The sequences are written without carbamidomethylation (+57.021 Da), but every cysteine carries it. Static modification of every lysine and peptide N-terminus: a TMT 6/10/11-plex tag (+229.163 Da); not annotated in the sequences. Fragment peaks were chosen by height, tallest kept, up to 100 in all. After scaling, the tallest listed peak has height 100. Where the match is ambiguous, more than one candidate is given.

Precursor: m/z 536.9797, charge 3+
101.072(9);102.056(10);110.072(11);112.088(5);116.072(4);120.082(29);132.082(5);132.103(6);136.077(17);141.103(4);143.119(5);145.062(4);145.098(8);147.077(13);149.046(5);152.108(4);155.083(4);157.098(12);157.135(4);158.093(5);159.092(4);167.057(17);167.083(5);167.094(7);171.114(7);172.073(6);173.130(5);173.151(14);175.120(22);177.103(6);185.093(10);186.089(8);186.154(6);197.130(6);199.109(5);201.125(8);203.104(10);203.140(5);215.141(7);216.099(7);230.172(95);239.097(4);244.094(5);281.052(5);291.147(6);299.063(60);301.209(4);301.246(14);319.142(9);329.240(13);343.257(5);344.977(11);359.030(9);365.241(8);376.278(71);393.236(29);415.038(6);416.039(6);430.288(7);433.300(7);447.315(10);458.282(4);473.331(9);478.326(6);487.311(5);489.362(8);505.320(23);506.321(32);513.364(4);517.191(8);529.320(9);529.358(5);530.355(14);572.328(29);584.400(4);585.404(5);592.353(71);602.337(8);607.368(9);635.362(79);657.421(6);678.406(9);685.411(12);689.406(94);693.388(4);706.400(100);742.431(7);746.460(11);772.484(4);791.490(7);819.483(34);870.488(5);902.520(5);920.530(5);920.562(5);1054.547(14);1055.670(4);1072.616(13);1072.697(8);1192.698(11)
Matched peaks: 376.28 = y1 +K; 505.32 = y2 +E; 592.35 = y3 +S; 689.41 = y4 +P; 393.24 = b1 +Y; 506.32 = b2 +I; 635.36 = b3 +E; 706.40 = b4 +A; 819.48 = b5 +L; 920.53 = b6 +T; 487.31 = y2-H2O; 902.52 = b6-H2O; 365.24 = a1; 478.33 = a2; 607.37 = a3; 678.41 = a4; 791.49 = a5; 157.10 = int PS-CO; 167.08 = int PS-H2O; 171.11 = int TP-CO; 185.09 = int PS; 197.13 = int LT-H2O; 199.11 = int TP; 215.14 = int LT; 102.06 = imm(E); 136.08 = imm(Y); 230.17 = tag ion
Putative peptide: YIEALTPSEK (confident)
Elemental formula: C68[13C]8H123N13[15N]2O22; Intensity explained: 54%; Cleavages seen: 9 of 9; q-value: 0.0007; Protein: Glutathione S-transferase (sspA, Q0K6A8); Taxon: Cupriavidus necator; Peptide ends: one end was not made by the enzyme; Order taken from the database: none

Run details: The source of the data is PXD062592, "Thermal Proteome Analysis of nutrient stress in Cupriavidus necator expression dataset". Biological source: Cupriavidus necator H16. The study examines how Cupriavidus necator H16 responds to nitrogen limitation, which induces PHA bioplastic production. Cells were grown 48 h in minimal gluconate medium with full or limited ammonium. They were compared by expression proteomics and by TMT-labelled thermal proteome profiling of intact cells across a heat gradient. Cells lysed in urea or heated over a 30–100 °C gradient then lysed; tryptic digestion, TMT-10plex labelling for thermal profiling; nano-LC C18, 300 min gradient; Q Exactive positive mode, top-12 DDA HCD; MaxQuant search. The proteins were cleaved with trypsin. Which instrument? Q Exactive. Fragments with a clear isotope pattern were recalculated as singly charged ions.